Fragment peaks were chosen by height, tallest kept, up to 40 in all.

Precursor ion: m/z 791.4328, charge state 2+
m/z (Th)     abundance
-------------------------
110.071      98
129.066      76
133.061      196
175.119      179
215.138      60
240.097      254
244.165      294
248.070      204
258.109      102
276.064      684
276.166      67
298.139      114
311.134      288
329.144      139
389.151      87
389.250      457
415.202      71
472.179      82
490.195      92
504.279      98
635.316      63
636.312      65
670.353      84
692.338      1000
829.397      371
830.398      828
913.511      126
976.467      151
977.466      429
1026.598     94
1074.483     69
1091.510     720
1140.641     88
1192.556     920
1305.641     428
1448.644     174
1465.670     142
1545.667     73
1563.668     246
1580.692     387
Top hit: EQALNLNSQLNIPK (highly likely, 90%)
Modified residues: none; Mass error: -0.7 ppm; Bonds covered: 6 of 13; Observed mass: 1580.851 Da; Residues the ladder does not order: E1-Q2, N7-I12, P13-K14
Annotation: y2 at 244.165, y8 at 913.511, y9 at 1026.598, y10 at 1140.641, b2 at 258.109, b3 at 329.144, b2-H2O at 240.097, b3-H2O at 311.134

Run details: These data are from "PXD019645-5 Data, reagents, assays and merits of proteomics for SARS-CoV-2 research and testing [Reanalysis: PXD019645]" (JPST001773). Proteins were cut into peptides with trypsin. Instrument for these spectra: Orbitrap Fusion Lumos.